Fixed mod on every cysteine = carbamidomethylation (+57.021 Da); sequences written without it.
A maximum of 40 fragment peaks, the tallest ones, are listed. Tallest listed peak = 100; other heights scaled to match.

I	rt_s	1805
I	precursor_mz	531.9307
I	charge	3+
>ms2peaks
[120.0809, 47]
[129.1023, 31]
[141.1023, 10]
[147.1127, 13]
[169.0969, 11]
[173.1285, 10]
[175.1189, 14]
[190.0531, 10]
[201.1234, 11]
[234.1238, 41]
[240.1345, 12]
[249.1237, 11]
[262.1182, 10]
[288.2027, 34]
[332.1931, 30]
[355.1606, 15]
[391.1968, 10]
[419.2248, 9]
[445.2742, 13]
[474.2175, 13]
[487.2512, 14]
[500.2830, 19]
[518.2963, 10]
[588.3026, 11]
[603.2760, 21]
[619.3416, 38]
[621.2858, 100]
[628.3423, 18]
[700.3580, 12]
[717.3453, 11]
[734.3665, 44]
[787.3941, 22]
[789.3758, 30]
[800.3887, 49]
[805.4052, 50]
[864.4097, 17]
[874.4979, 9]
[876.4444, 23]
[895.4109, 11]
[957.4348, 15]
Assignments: 147.1127 y1, 332.1931 y3, 445.2742 y4, 619.3416 y6, 734.3665 y7, 805.4052 y8, 876.4444 y9, 487.2512 y10^2, 474.2175 b4, 621.2858 b5, 789.3758 b7, 129.1023 y1-H2O, 717.3453 y7-NH3, 787.3941 y8-H2O, 355.1606 b3-H2O, 603.2760 b5-H2O, 957.4348 b9-H2O, 141.1023 internal PA-CO, 169.0969 internal PA, 173.1285 internal SI-CO, 201.1234 internal SI, 240.1345 internal PAA, 249.1237 internal TF, 120.0809 F immonium
Putative peptide: KDETFPAADSSIGQK, probability 99%
Monoisotopic mass: 1592.7682 Da
Precursor mass error: +1.3 ppm
Cleavages seen: 9 of 14
Protein: Calpain-13 (CAPN13, Q6MZZ7)
Residues: 36-50
Neutral mass: 1592.770 Da
Order not shown by the fragments: K1-T4, G13-Q14

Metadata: Sample from Homo sapiens. Ions fragmented via HCD.